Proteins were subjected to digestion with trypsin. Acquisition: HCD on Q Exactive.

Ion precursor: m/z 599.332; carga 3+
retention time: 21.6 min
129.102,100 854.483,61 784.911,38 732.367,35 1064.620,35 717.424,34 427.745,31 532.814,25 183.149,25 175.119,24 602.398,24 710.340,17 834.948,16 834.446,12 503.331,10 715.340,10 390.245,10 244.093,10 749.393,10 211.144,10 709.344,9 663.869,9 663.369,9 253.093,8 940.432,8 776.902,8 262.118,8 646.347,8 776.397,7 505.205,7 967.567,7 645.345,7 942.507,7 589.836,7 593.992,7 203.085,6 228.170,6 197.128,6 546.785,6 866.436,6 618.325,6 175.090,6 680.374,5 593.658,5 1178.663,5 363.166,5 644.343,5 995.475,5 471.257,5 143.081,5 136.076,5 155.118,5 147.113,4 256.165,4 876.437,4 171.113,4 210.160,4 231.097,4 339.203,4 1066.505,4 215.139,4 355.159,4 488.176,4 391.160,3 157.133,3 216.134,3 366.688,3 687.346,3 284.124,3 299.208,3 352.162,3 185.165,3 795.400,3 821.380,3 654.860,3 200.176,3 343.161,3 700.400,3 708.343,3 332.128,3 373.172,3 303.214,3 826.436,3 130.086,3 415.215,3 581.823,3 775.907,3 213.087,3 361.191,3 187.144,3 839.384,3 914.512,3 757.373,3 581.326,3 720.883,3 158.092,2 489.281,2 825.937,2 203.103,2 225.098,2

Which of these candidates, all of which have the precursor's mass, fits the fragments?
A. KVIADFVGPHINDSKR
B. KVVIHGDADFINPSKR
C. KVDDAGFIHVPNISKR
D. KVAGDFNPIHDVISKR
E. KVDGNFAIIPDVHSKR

Selected: D, KVAGDFNPIHDVISKR. How many b and y ions does each candidate match? 6 for A, 6 for B, 7 for C, 26 for D and 10 for E.

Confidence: 0.99
What each peak is:
854.483	y7+
784.911	y14++
732.367	b7+
1064.620	y9+
717.424	y6+
427.745	y7++
532.814	y9++
175.119	y1+
602.398	y5+
834.948	y15++ 13C
834.446	y15++
503.331	y4+
715.340	b7-NH3+
390.245	y3+
244.093	int(AGD)
749.393	y13++
211.144	b2-NH3+
663.869	y11++ 13C
663.369	y11++
253.093	int(HD)
776.902	y14-NH3++ 13C
262.118	int(FN)
776.397	y14-NH3++
967.567	y8+
942.507	b9+
589.836	y10++
593.992	parent-NH3+++ 13C
228.170	b2+
618.325	b6+
593.658	parent-NH3+++
1178.663	y10+
471.257	b5+
171.113	int(VA)
210.160	b2-H2O+
339.203	b4-NH3+
391.160	int(AGDF)
216.134	int(SK)
366.688	b7++
299.208	b3+
352.162	int(HDV)
654.860	y11-NH3++
200.176	a2+
343.161	int(VAGD)
700.400	y6-NH3+
303.214	y2+
826.436	y15-NH3++ 13C
415.215	b8++
581.823	y10-NH3++ 13C
775.907	y14-H2O++
914.512	a9+
581.326	y10-NH3++
720.883	y12++
158.092	y1-NH3+
825.937	y15-NH3++
225.098	int(HD-CO)